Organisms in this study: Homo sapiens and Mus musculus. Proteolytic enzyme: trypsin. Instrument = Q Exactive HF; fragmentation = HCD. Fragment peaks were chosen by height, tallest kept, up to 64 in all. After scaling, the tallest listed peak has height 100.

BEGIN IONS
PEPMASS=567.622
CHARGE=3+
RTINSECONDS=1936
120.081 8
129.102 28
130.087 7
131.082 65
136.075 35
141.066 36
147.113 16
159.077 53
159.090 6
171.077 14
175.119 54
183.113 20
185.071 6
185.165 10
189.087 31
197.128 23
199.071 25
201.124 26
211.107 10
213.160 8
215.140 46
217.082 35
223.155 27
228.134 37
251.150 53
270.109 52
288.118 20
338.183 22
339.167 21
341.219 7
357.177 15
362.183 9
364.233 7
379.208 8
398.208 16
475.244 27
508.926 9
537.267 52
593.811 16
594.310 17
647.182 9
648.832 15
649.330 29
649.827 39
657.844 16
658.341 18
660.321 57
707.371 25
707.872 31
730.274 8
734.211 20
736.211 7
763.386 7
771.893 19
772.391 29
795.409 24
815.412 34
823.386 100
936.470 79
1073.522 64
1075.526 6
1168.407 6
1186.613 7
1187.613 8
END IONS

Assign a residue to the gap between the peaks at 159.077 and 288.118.
The step is 129.041; glutamate (E) has residue mass 129.043 and matches it.

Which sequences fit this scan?
1. ASEVQLHLYGQHYR: high, 99%

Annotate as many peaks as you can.
131.082 -> a2 | 136.075 -> Y immonium | 141.066 -> b2-H2O | 159.077 -> b2 | 175.119 -> y1 | 189.087 -> int. SE-CO | 199.071 -> int. SE-H2O | 217.082 -> int. SE | 223.155 -> int. LH-CO | 228.134 -> int. VQ | 251.150 -> int. LH | 270.109 -> b3-H2O | 288.118 -> b3 | 338.183 -> y2 | 339.167 -> int. EVQ-H2O | 341.219 -> int. VQL | 357.177 -> int. EVQ | 364.233 -> int. LHL | 379.208 -> int. QLH | 475.244 -> y3 | 537.267 -> y8^2 | 593.811 -> y9^2 | 594.310 -> y9^2 isotope | 649.330 -> y10-NH3^2 | 649.827 -> y10-NH3^2 isotope | 657.844 -> y10^2 | 658.341 -> y10^2 isotope | 660.321 -> y5 | 707.371 -> y11^2 | 707.872 -> y11^2 isotope | 763.386 -> y12-NH3^2 | 771.893 -> y12^2 | 772.391 -> y12^2 isotope | 815.412 -> y13^2 | 823.386 -> y6 | 936.470 -> y7 | 1073.522 -> y8 | 1186.613 -> y9 | 1187.613 -> y9 isotope

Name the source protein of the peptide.
Ectonucleoside triphosphate diphosphohydrolase 2 (ENTPD2, Q9Y5L3, Homo sapiens), residues 221 to 234.

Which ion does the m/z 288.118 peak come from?
m/z 288.118 is labelled b3, which refers to the first 3 residues (ASE), charge 1+.

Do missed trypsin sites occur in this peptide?
Count: 0.